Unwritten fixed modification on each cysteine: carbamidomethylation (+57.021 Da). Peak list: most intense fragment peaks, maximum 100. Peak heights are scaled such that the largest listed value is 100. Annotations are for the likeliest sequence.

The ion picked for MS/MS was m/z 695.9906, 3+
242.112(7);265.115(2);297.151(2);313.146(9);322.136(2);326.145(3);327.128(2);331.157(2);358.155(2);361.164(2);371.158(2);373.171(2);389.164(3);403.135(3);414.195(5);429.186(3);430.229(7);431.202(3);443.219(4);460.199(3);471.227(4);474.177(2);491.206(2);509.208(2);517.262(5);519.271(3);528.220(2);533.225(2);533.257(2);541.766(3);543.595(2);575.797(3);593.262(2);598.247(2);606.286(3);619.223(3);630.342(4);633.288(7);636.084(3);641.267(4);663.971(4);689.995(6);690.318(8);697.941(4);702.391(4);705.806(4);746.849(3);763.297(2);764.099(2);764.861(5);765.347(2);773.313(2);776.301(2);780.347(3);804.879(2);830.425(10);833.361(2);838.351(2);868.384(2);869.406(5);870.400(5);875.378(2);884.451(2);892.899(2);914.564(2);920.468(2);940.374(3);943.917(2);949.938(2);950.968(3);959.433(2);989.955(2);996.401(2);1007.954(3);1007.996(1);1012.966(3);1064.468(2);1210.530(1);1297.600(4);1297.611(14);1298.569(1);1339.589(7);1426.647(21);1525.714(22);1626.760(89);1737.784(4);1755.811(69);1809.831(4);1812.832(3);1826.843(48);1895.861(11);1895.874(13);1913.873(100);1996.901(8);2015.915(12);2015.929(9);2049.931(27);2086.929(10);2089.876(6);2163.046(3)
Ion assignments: y4 (430.229); y5 +S (517.262); y6 +L (630.342); y8 +EA (830.425); y12 (1297.600); y13 +E (1426.647); y14 +V (1525.714); y15 +T (1626.760); y16 +E (1755.811); y17 +A (1826.843); y18 +S (1913.873); y19(2+) +T (1007.954); b4 (331.157); b5 +E (460.199); y15-18(2+) (804.879); y16-18 (1737.784); y16-18(2+) (869.406); y17-17 (1809.831); y18-18 (1895.861); y19-18 (1996.901); b3-18 (242.112); b4-18 (313.146); precursor-18(3+) (689.995); precursor-17(3+) (690.318); SGPE internal (371.158); TSAE internal (389.164)
Potential peptides: {"ATSAETVESENHEALSGPEK": "99%"}
Elemental formula: C85H136N24O37; Theoretical neutral mass: 2084.9498 Da; Matched intensity: 63%; Protein: Ubiquitin carboxyl-terminal hydrolase MINDY-1 (Mindy1, Q76LS9); Species: Mus musculus; Neutral mass: 2084.950 Da; Stretches of unproven order: S9-H12, E13-A14, G17-K20

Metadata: This sample is of Mus musculus origin. Sample details: material: sperm from caudal epididymis; time: 8 weeks old; multiplexed genotypes: Tmem232 knockout and wild type. Digestion of the proteins employed trypsin. Data acquired on timsTOF Pro. The peak lists were processed by MaxQuant, which moves fragments of known charge to their 1+ m/z.